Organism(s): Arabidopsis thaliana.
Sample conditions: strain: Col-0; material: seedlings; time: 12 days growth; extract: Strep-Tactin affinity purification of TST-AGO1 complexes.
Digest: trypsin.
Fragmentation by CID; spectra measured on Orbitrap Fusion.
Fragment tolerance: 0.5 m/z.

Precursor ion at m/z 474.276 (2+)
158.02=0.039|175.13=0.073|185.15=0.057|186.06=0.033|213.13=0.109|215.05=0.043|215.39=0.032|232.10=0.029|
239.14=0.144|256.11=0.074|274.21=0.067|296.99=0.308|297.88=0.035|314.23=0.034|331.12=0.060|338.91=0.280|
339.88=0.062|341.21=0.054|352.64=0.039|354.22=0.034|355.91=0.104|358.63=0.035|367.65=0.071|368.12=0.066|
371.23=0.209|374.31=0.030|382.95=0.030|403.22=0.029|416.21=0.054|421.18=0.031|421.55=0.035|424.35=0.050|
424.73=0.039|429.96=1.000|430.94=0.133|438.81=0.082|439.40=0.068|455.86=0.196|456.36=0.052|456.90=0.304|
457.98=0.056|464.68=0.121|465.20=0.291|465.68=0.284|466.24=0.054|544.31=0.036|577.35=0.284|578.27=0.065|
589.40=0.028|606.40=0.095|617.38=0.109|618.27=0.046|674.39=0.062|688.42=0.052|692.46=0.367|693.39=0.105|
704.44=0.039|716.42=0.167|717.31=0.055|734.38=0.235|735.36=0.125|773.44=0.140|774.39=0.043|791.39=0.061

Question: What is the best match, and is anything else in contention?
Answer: VRDFVVGR
Estimated confidence: 99%
Other possibilities: none

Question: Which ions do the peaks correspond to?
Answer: y6 = 692.46 | p-H2O^2 = 465.20 | y5 = 577.35 | b3 = 371.23 | b6 = 716.42 | b2-NH3 = 239.14 | b7 = 773.44 | b5 = 617.38 | y6 isotope = 693.39 | b2 = 256.11 | y1 = 175.13 | y5 isotope = 578.27 | y6-H2O = 674.39 | y3 = 331.12 | b6 isotope = 717.31 | a6 = 688.42 | b5 isotope = 618.27 | b7 isotope = 774.39 | y3-NH3 = 314.23 | b3-NH3 = 354.22 | y2 = 232.10 | a5 = 589.40

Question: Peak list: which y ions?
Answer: y1, y2, y3, y5 and y6.

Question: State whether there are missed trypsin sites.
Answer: Cleavage did not occur after R2; the total is 1.

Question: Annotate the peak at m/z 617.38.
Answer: That's b5 at m/z 617.38, in other words the first 5 residues (VRDFV), charge 1+.